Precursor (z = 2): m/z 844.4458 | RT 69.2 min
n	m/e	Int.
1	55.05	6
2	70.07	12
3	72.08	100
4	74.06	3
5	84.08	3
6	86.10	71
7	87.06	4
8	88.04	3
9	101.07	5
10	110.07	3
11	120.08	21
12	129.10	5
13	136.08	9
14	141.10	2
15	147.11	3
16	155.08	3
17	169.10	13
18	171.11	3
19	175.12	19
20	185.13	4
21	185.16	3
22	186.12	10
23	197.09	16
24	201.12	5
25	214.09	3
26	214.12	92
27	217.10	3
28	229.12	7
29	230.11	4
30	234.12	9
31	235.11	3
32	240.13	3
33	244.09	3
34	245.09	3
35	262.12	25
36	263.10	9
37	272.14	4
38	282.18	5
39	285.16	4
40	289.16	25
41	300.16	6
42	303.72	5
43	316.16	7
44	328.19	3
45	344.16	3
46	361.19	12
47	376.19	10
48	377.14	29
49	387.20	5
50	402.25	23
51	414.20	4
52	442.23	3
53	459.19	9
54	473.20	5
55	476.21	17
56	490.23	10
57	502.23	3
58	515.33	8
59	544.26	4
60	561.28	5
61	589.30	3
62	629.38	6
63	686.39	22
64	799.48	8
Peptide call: VNFDLANDLGNLLNR (prob. 99%)
Mods: none; Share of listed intensity explained: 82%; Measured neutral mass: 1686.877 Da; Residues whose order the peaks leave open: V1-N2, A6-D8
Ion assignments:
immonium V 72.08
immonium L/I 86.10
immonium N 87.06
immonium D 88.04
immonium F 120.08
int LG 171.11
y1 175.12
int LA 185.13
a2 186.12
b2-17 197.09
int DL-28 201.12
b2 214.12
int DL 229.12
int NF-28 234.12
int FD-28 235.11
int NF 262.12
int FD 263.10
y2-17 272.14
int LGN 285.16
y2 289.16
int DLA 300.16
b3-17 344.16
b3 361.19
int FDL 376.19
int NFD 377.14
y3 402.25
int DLAN 414.20
b4-17 459.19
b4 476.21
int NFDL 490.23
y4 515.33
b5 589.30
y5 629.38
y6 686.39
y7 799.48

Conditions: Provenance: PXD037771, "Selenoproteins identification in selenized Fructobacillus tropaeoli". Sample: Fructobacillus tropaeoli. The study examines how the lactic acid bacterium Fructobacillus tropaeoli CRL 2034 makes selenoproteins. Cells were grown with 0 or 5 ppm selenium, and their cell-free extracts were separated by size-exclusion chromatography with selenium detection by ICP-MS. The main selenium peak was then digested and analysed by shotgun proteomics. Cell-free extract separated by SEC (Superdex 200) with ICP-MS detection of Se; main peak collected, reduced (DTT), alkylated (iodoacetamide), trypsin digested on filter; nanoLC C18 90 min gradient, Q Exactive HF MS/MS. Conditions of this sample: strain: CRL 2034; material: cell-free extract; medium: MRSf; time: 24 h growth; extract: size-exclusion chromatography selenium peak fraction, trypsin digest. The proteins were cleaved with trypsin. Instrument: Q Exactive HF, HCD.